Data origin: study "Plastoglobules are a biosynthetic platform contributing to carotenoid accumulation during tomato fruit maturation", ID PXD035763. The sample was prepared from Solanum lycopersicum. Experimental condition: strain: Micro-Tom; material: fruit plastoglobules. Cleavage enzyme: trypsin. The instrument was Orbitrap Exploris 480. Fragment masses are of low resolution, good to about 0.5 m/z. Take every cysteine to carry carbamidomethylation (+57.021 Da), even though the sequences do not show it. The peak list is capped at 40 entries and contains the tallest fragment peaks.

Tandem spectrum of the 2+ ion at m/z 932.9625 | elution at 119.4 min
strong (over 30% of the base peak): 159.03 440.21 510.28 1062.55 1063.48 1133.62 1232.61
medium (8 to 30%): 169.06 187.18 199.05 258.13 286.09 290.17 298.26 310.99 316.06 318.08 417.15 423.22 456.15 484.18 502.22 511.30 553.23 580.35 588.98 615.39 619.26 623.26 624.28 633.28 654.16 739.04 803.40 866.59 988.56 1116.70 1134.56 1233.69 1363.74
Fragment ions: 423.22 y3 +FEK, 510.28 y4 +S, 623.26 y5 +I, 866.59 y7 +NE, 1062.55 y9 +PV, 1133.62 y10 +A, 1232.61 y11 +V, 1363.74 y12 +M, 316.06 b3 +ESV, 502.22 b4 +W, 633.28 b5 +M, 803.40 b7 +VA, 258.13 y2-H2O, 199.05 b2-H2O, 298.26 b3-H2O, 484.18 b4-H2O, 615.39 b5-H2O, 159.03 Imm-W, 511.30 y4 M+1, 1063.48 y9 M+1, 1134.56 y10 M+1, 1233.69 y11 M+1
Proposed sequence: ESVWMVAPVNEISFEK (firm)
Modified residues: none
Chemical formula: C85H129N19O26S
Precursor mass error: +1.5 ppm
Protein match: UBX domain-containing protein (A0A3Q7FS68)
Protein positions: 737-752
Protein's organism: Solanum lycopersicum